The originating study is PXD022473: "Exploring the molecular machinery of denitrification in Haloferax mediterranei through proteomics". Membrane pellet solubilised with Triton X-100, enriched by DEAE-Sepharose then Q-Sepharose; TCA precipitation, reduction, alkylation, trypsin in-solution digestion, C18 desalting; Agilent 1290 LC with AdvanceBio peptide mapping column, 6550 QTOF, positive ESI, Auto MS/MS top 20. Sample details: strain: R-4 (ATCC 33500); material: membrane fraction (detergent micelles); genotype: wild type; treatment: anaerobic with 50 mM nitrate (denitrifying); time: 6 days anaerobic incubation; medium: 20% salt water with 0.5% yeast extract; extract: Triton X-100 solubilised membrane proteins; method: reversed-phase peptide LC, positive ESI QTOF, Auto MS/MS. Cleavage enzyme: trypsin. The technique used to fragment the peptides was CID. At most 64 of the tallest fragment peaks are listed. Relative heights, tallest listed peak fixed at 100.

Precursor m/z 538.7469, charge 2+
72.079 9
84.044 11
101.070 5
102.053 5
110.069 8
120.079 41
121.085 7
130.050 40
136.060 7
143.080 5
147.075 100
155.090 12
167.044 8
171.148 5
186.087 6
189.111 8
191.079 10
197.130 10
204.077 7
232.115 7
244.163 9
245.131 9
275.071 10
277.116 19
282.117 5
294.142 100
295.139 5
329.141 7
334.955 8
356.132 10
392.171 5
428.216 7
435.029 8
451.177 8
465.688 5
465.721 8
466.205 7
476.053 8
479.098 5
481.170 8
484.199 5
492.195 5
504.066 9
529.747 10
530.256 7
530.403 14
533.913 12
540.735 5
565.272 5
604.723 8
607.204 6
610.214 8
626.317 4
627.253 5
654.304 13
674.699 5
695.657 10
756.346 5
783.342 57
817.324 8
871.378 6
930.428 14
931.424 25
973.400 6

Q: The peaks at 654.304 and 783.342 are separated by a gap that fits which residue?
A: A gap of 129.038 fits glutamate (E), residue mass 129.043.

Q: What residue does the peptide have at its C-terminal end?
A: Glutamine, symbol Q.

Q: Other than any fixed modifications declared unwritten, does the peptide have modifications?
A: None.

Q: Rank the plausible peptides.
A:
1) SMHQGIEFQ 0.95

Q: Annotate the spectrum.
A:
- y1, 147.075
- y2, 294.142
- b3, 356.132
- b4, 484.199
- b6, 654.304
- b7, 783.342
- b7(2+), 392.171
- b8, 930.428
- y1-17, 130.050
- y2-17, 277.116
- precursor-18(2+), 529.747
- QG internal, 186.087
- imm(E-18), 84.044
- imm(Q), 101.070
- imm(E), 102.053
- imm(H), 110.069
- imm(F), 120.079
- imm(F) iso1, 121.085

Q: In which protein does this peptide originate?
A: PHA granule-associated protein PhaP (phaP, I3R9Z2), residues 25 to 33.

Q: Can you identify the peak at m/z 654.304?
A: The identity of the m/z 654.304 peak is b6: the first 6 residues (SMHQGI), charge 1+.

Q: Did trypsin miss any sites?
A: Zero.